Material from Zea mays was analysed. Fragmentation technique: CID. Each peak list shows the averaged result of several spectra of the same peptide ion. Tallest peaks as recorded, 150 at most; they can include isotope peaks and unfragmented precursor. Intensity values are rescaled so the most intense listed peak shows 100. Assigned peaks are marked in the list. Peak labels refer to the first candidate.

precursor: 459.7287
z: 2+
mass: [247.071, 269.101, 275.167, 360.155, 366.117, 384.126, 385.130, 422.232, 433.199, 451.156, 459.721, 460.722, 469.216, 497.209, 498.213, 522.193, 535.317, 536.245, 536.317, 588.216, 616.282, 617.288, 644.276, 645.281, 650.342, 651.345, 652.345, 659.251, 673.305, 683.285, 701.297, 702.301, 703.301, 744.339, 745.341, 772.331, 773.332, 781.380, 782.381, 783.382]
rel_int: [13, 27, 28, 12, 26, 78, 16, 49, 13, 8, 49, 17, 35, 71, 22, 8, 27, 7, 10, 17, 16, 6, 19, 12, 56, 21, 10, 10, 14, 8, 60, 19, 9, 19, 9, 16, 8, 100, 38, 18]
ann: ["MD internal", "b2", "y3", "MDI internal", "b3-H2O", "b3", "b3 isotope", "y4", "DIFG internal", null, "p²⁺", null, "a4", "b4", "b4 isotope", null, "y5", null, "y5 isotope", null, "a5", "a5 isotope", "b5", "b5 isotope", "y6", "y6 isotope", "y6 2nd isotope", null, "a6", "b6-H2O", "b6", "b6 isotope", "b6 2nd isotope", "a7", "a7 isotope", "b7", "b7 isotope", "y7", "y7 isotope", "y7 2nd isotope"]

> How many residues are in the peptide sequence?
Length: 8 residues.

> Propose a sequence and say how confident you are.
HMDIFGAK
Conf.: 99%

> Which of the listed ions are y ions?
y3, y4, y5, y6 and y7.